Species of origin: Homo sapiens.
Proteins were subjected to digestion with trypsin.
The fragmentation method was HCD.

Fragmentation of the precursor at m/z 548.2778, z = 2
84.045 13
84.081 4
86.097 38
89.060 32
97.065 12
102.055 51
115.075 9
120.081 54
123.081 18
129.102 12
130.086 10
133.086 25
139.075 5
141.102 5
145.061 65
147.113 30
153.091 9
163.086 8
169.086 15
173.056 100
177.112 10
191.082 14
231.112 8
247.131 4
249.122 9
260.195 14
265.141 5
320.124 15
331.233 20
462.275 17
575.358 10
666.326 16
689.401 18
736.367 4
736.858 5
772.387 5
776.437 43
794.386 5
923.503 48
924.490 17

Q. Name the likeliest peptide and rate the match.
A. [Carbamyl]-EFSNLMALK
Confidence: 99%

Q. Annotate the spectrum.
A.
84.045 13 immonium E-H2O
84.081 4 immonium K-NH3
86.097 38 immonium L/I
89.060 32 ?
97.065 12 ?
102.055 51 immonium E
115.075 9 ?
120.081 54 immonium F
123.081 18 ?
129.102 12 y1-H2O
130.086 10 y1-NH3
133.086 25 ?
139.075 5 ?
141.102 5 ?
145.061 65 a1
147.113 30 y1
153.091 9 ?
163.086 8 ?
169.086 15 ?
173.056 100 b1
177.112 10 ?
191.082 14 ?
231.112 8 ?
247.131 4 ?
249.122 9 ?
260.195 14 y2
265.141 5 ?
320.124 15 b2
331.233 20 y3
462.275 17 y4
575.358 10 y5
666.326 16 ?
689.401 18 y6
736.367 4 ?
736.858 5 ?
772.387 5 ?
776.437 43 y7
794.386 5 ?
923.503 48 y8
924.490 17 ?

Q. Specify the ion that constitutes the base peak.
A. m/z 173.056: b1, the first residue (E), charge 1+.

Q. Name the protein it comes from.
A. Zinc finger protein 646 (ZNF646, O15015), residues 274 to 282.

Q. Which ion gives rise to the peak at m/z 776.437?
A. m/z 776.437 is due to y7, that is, the last 7 residues (SNLMALK), charge 1+.